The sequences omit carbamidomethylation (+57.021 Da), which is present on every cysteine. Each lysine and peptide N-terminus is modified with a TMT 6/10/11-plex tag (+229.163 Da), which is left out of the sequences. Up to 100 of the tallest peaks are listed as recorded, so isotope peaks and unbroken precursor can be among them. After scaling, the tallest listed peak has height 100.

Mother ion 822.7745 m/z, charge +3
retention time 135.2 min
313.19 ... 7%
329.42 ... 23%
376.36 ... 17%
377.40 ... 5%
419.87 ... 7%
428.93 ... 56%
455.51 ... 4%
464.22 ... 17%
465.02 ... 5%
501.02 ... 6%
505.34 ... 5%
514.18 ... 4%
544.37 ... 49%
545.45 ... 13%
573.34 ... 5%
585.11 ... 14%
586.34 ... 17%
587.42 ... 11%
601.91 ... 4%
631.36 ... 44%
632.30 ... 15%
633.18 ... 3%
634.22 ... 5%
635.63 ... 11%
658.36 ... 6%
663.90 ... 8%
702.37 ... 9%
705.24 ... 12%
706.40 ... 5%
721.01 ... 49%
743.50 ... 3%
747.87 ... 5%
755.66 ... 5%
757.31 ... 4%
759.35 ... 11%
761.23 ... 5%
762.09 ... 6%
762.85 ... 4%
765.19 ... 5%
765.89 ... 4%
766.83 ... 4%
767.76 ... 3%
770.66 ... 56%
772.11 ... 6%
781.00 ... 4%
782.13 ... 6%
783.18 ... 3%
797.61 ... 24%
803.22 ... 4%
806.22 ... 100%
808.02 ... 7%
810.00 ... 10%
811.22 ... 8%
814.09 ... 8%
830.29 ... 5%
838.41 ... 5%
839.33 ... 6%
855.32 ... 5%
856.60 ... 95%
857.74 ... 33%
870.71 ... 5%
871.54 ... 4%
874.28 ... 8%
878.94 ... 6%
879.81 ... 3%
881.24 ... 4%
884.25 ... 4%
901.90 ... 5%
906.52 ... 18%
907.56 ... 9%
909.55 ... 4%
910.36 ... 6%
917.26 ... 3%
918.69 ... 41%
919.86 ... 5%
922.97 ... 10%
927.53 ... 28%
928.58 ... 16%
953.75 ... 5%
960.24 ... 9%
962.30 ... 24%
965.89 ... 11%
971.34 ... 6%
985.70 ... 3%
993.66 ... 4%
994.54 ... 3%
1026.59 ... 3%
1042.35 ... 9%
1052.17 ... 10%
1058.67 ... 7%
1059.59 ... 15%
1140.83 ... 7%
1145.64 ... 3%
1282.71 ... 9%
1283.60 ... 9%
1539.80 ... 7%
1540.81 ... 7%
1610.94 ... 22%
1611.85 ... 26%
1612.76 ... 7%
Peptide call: VPFEGFSFGNEVAPGASPAK [almost certain, 99%]
Modified residues: only the fixed ones
Precursor error: +0.8 ppm
Share of listed intensity explained: 65%
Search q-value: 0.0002
Source protein: Vacuolar sorting protein 39/Transforming growth factor beta receptor-associated domain-containing protein (PAPYR_924, A0ABQ8UZT7)
Residues: 584-603
Protein's organism: Paratrimastix pyriformis
Neutral mass: 2465.302 Da
Peak labels: b1 (329.42); y1 (376.36); y1 M+1 (377.40); y7(2+) (428.93); y8(2+) (464.22); y3 (544.37); b3 (573.34); y4 (631.36); y4 M+1 (632.30); y11(2+) (635.63); y12(2+) (663.90); b4 or y5 (702.37); b11(2+) (721.01); b5 or y6 (759.35); b12(2+) (770.66); y14(2+) (781.00); b13(2+) (806.22); y7 (856.60); y7 M+1 (857.74); b15-H2O(2+) or y16-H2O(2+) (874.28); b6 (906.52); b6 M+1 (907.56); b16(2+) (918.69); y8 (927.53); y8 M+1 (928.58); b17(2+) (962.30); b7 (993.66); y9 (1026.59); b8 (1140.83); b12 (1539.80); b12 M+1 (1540.81); b13 (1610.94); b13 M+1 (1611.85)

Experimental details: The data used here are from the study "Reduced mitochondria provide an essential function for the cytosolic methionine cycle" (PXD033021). This one is from Paratrimastix pyriformis. Experimental condition: material: cells; tmt channels: differential centrifugation subcellular fractions (LOPIT). Proteins were proteolysed with trypsin. Instrument: Orbitrap Fusion; fragmentation: CID. Fragments were measured at unit resolution, so match them within 0.5 m/z.